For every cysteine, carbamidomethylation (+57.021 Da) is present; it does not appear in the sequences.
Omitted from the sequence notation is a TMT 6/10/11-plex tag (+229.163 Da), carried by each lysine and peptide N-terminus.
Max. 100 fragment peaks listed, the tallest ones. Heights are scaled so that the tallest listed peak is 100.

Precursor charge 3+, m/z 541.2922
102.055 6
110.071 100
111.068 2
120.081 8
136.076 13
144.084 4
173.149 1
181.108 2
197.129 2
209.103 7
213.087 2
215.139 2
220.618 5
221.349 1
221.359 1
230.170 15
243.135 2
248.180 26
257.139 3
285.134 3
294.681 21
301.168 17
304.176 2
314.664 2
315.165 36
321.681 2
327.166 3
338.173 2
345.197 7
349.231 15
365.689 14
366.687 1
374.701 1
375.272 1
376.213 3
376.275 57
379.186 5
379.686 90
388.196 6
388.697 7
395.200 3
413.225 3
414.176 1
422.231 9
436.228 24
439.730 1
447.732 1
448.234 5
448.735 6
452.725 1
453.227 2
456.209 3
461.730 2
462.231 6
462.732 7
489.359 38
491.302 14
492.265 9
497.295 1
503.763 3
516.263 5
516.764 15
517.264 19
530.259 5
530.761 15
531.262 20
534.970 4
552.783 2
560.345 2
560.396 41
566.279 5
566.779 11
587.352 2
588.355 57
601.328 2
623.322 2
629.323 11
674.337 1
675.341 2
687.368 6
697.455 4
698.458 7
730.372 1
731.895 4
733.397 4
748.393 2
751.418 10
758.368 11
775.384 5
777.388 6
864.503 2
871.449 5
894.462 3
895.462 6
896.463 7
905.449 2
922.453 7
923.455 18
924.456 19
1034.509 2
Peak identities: y1 +K 376.275, y2 +D 491.302, y3 +P 588.355, y3^2+ 294.681, y4 +Y 751.418, y4^2+ 376.213, y5 +L 864.503, b1 +D 345.197, b2 +F 492.265, b3 +H 629.323, b3^2+ 315.165, b4 +E 758.368, b4^2+ 379.686, b5 +L 871.449, b5^2+ 436.228, b6 +Y 1034.509, a3 601.328, a4 730.372, internal PD 213.087, internal EL-CO 215.139, internal EL 243.135, internal FH-CO 257.139, internal FH 285.134, internal FHE 414.176, Imm-E 102.055, Imm-H 110.071, Imm-F 120.081, Imm-Y 136.076, tag ion 230.170
Peptide: DFHELYPDK
Certainty: 99%
Could also be: none close
Theoretical neutral mass: 1620.8554 Da | Protein: Alpha-1,4 glucan phosphorylase (DQK91_00720, A0A6P1ZKK9) | Location: 481-489 | Precursor neutral mass: 1620.855 Da

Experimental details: Species sampled: Oceanidesulfovibrio marinus. Sample conditions: run type: fraction series; strain: CS1; material: cells. enzyme=trypsin. Run on Q Exactive Plus, fragmented with HCD.